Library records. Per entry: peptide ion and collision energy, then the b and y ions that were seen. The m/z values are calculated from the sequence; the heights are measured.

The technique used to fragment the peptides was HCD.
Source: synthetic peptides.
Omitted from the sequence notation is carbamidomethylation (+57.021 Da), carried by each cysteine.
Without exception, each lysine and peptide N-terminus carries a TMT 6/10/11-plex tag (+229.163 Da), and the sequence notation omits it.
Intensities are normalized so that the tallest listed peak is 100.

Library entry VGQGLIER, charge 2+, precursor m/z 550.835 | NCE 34
• [175.119, 100] "y1"
• [304.162, 5] "y2"
• [329.239, 30] "b1"
• [386.260, 6] "b2"
• [417.246, 3] "y3"
• [514.319, 11] "b3"
• [530.330, 6] "y4"
• [571.340, 34] "b4"
• [587.351, 7] "y5"
• [684.424, 51] "b5"
• [715.410, 3] "y6"
• [772.431, 34] "y7"
• [797.508, 26] "b6"
• [926.551, 30] "b7"

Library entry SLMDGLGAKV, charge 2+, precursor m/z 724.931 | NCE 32
• [317.202, 37] "b1"
• [430.286, 44] "b2"
• [475.344, 13] "y2"
• [546.381, 5] "y3"
• [561.327, 22] "b3"
• [603.403, 30] "y4"
• [666.391, 54] "b9 2+"
• [676.354, 100] "b4"
• [733.375, 9] "b5"
• [773.508, 85] "y6"
• [846.459, 18] "b6"
• [888.535, 19] "y7"
• [903.481, 11] "b7"
• [974.518, 9] "b8"
• [1019.576, 14] "y8"
• [1132.660, 13] "y9"

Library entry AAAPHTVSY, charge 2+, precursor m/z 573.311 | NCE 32
• [182.081, 3] "y1"
• [269.113, 12] "y2"
• [301.207, 2] "b1"
• [339.200, 73] "b5 2+"
• [372.244, 5] "b2"
• [389.724, 100] "b6 2+"
• [439.258, 12] "b7 2+"
• [443.282, 50] "b3"
• [482.774, 22] "b8 2+"
• [540.334, 23] "b4"
• [606.288, 1] "y5"
• [677.393, 19] "b5"
• [703.341, 2] "y6"
• [778.441, 3] "b6"

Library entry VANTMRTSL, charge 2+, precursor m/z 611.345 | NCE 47
• [132.102, 18] "y1"
• [219.134, 25] "y2"
• [320.182, 3] "y3"
• [329.239, 71] "b1"
• [400.276, 61] "b2"
• [451.758, 14] "b6 2+"
• [476.283, 9] "y4"
• [514.319, 100] "b3"
• [545.797, 3] "b8 2+"
• [607.323, 10] "y5"
• [615.366, 83] "b4"
• [708.371, 7] "y6"
• [746.407, 22] "b5"
• [822.414, 9] "y7"
• [893.451, 17] "y8"

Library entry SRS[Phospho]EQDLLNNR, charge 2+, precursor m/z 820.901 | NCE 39
• [175.119, 48] "y1"
• [289.162, 13] "y2"
• [317.202, 12] "b1"
• [403.205, 14] "y3"
• [473.303, 25] "b2"
• [506.719, 10] "b6 2+"
• [516.289, 11] "y4"
• [563.261, 3] "b7 2+"
• [619.803, 2] "b8 2+"
• [629.373, 100] "y5"
• [744.400, 7] "y6"
• [872.458, 14] "y7"
• [1001.501, 10] "y8"
• [1352.641, 3] "b9"

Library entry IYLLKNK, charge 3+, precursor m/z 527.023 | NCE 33
• [343.254, 39] "b1"
• [376.276, 14] "y1"
• [424.292, 16] "y3 2+"
• [480.834, 14] "y4 2+"
• [490.319, 20] "y2"
• [506.318, 18] "b2"
• [537.376, 27] "y5 2+"
• [545.375, 15] "b5 2+"
• [602.397, 15] "b6 2+"
• [618.908, 100] "y6 2+"
• [619.402, 71] "b3"
• [732.486, 7] "b4"
• [847.577, 4] "y3"
• [960.661, 3] "y4"

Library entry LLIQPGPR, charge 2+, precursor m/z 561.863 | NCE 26
• [175.119, 11] "y1"
• [272.172, 3] "y2"
• [343.254, 51] "b1"
• [426.246, 27] "y4"
• [456.338, 29] "b2"
• [554.305, 15] "y5"
• [569.422, 28] "b3"
• [667.389, 31] "y6"
• [697.481, 100] "b4"
• [780.473, 62] "y7"
• [851.555, 24] "b6"
• [948.608, 4] "b7"

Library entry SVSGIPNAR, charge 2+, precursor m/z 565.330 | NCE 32
• [175.119, 37] "y1"
• [229.130, 7] "y4 2+"
• [246.156, 6] "y2"
• [317.202, 25] "b1"
• [360.199, 1] "y3"
• [416.271, 16] "b2"
• [457.252, 21] "y4"
• [503.303, 10] "b3"
• [560.324, 59] "b4"
• [570.336, 3] "y5"
• [627.357, 11] "y6"
• [673.408, 100] "b5"
• [714.389, 27] "y7"
• [770.461, 1] "b6"
• [813.458, 19] "y8"
• [884.504, 12] "b7"
• [955.541, 12] "b8"

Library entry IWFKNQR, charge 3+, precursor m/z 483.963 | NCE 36
• [175.119, 82] "y1"
• [303.178, 11] "y2"
• [343.254, 64] "b1"
• [387.743, 7] "y4 2+"
• [417.220, 11] "y3"
• [461.277, 17] "y5 2+"
• [517.334, 88] "b4 2+"
• [529.334, 43] "b2"
• [554.317, 100] "y6 2+"
• [574.355, 56] "b5 2+"
• [638.384, 51] "b6 2+"
• [676.402, 20] "b3"
• [774.478, 4] "y4"
• [921.547, 9] "y5"
• [1107.626, 10] "y6"

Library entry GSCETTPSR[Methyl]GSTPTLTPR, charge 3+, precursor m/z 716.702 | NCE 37
• [175.119, 58] "y1"
• [272.172, 64] "y2"
• [287.192, 20] "b1"
• [342.706, 13] "y6 2+"
• [373.219, 11] "y3"
• [374.224, 19] "b2"
• [486.303, 9] "y4"
• [534.254, 61] "b3"
• [550.315, 7] "y10 2+"
• [610.301, 35] "b9 2+"
• [642.357, 9] "y12 2+"
• [663.297, 78] "b4"
• [684.404, 74] "y6"
• [692.881, 13] "y13 2+"
• [732.851, 51] "b12 2+"
• [743.405, 52] "y14 2+"
• [764.345, 49] "b5"
• [785.452, 16] "y7"
• [807.926, 16] "y15 2+"
• [831.901, 100] "b14 2+"
• [865.392, 83] "b6"
• [872.484, 26] "y8"
• [887.941, 12] "y16 2+"
• [888.443, 92] "b15 2+"
• [929.505, 76] "y9"
• [931.457, 25] "y17 2+"
• [938.967, 66] "b16 2+"
• [987.494, 37] "b17 2+"
• [1049.477, 14] "b8"